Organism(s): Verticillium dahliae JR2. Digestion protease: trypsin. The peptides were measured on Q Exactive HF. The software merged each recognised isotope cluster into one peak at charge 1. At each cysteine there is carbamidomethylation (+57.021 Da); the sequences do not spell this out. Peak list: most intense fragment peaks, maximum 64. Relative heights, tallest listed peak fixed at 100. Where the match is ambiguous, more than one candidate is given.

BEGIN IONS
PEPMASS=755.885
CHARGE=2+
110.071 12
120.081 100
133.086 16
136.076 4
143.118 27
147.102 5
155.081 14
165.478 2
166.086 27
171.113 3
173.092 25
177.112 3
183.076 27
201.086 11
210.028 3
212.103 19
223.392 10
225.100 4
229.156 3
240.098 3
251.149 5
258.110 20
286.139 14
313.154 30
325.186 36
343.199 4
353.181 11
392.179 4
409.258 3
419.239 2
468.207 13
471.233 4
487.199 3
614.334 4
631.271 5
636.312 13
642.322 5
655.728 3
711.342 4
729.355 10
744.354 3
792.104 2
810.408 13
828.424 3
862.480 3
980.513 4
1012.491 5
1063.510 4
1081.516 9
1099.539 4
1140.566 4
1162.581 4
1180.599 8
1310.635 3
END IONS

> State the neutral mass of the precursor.
Mass (neutral) 1509.755 Da, computed as (m/z − 1.00728) × 2.

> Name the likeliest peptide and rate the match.
EAGIDYLLHSVFF (0.99)

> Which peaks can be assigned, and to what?
110.071 [H immonium] | 120.081 [F immonium] | 136.076 [Y immonium] | 143.118 [int. GI-CO] | 166.086 [y1] | 171.113 [int. GI] | 173.092 [a2] | 183.076 [b2-H2O] | 201.086 [b2] | 225.100 [int. HS] | 240.098 [b3-H2O] | 251.149 [int. LH] | 258.110 [b3] | 286.139 [int. GID] | 313.154 [y2] | 353.181 [b4-H2O] | 392.179 [int. IDY] | 468.207 [b5-H2O] | 471.233 [int. HSVF] | 631.271 [b6-H2O] | 636.312 [y5] | 744.354 [b7-H2O] | 862.480 [y7] | 1099.539 [b10] | 1140.566 [y9] | 1180.599 [b11-H2O]

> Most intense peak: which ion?
The peak at m/z 120.081 comes from F immonium, that is, the immonium ion of phenylalanine.

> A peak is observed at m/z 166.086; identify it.
m/z 166.086 is y1: the last residue (F), charge 1+.

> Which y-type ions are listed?
y1, y2, y5, y7 and y9.